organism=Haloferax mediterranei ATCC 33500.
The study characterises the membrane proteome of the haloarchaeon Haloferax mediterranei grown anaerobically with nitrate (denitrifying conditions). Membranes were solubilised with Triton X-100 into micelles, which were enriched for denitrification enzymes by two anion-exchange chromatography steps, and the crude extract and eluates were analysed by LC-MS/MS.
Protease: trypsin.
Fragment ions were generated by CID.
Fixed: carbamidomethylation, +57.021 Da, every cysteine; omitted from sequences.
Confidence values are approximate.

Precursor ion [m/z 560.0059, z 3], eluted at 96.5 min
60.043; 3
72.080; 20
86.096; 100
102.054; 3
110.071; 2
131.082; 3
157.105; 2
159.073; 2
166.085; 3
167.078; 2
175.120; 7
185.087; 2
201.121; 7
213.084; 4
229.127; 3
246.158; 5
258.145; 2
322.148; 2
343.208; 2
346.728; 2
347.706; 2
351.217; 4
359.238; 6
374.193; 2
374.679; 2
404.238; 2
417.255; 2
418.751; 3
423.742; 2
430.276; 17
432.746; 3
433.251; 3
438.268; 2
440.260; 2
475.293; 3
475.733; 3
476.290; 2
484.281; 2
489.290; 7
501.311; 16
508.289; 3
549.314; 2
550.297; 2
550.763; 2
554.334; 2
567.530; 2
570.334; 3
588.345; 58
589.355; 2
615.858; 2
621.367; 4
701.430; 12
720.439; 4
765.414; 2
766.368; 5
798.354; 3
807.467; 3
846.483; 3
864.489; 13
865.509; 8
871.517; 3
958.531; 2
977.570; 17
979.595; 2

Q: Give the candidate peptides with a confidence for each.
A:
1. IVHGTLVSGLISAALAR 99%

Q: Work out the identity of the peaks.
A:
60.043	imm(S)
72.080	imm(V)
86.096	imm(L/I)
110.071	imm(H)
175.120	y1
201.121	IS internal
229.127	y2-NH3
246.158	y2
258.145	SGL internal
351.217	y7²⁺
359.238	y3
404.238	b8²⁺
423.742	b9-H2O²⁺
430.276	y4
432.746	b9²⁺
433.251	b9²⁺+i
484.281	y5-NH3
489.290	b10²⁺
501.311	y5
508.289	b5
554.334	p-NH3³⁺
570.334	y6-H2O
588.345	y6
589.355	b12²⁺
615.858	b13-H2O²⁺
621.367	b6
701.430	y7
720.439	b7
807.467	b8
846.483	b9-H2O
864.489	b9
977.570	b10

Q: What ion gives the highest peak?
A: That's imm(L/I) at m/z 86.096, in other words the immonium ion of leucine or isoleucine.

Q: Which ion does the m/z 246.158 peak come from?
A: What appears at m/z 246.158 is y2, namely the last 2 residues (AR), charge 1+.